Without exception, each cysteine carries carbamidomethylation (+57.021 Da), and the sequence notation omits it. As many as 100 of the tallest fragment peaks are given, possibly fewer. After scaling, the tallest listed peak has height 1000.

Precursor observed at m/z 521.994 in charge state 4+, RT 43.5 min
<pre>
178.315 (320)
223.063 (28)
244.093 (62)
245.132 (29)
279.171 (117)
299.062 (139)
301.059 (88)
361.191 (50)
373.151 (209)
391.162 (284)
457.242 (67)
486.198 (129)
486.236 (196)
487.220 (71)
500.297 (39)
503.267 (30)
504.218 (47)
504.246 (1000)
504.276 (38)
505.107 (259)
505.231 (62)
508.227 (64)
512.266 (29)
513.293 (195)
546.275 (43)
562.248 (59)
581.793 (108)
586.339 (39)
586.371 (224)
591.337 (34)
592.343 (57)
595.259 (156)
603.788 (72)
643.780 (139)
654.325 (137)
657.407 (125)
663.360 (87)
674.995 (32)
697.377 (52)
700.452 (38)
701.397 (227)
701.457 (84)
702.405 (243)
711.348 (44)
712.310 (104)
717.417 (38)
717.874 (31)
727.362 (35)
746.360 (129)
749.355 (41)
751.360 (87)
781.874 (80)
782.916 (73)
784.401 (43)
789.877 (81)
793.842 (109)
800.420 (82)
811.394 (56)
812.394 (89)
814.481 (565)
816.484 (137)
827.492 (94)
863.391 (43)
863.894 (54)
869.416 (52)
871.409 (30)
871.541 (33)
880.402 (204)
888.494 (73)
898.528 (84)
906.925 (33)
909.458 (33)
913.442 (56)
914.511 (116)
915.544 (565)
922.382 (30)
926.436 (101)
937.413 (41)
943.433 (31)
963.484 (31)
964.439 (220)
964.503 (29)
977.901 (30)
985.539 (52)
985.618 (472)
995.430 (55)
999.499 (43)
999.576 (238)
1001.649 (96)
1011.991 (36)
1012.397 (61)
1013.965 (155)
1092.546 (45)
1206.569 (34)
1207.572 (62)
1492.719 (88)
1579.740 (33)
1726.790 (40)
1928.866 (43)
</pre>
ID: VPM(+15.99)M(+15.99)SREDQYHYLLDR - almost certain
Calculated monoisotopic mass: 2083.9455 Da; From protein: Plasma serine protease inhibitor (SERPINA5, P05154); Position in protein: 233-248; Observed mass: 2083.947 Da
Matched peaks:
361.191 → c3
500.297 → z4
508.227 → c4
546.275 → z8²⁺
562.248 → c9²⁺
595.259 → c5
603.788 → z9²⁺
643.780 → c10²⁺
663.360 → z5
712.310 → c11²⁺
746.360 → z11²⁺
751.360 → c6
789.877 → z12²⁺
793.842 → c12²⁺
800.420 → z6
871.409 → y13²⁺
880.402 → c7
906.925 → c14²⁺
963.484 → z7
964.439 → c15²⁺
995.430 → c8
1092.546 → z8+H
1206.569 → z9
1207.572 → z9+H
1492.719 → z11+H
1726.790 → z13+H

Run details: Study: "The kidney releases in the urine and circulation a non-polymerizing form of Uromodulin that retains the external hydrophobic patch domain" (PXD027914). The sample was obtained from Homo sapiens. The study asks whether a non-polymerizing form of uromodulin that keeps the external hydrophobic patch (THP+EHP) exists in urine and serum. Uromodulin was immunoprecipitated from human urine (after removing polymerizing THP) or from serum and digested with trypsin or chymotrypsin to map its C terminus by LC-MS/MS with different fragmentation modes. The sample: method: Orbitrap Fusion Lumos, trypsin digest, EThcD. Digested with trypsin. Fragmented using EThcD.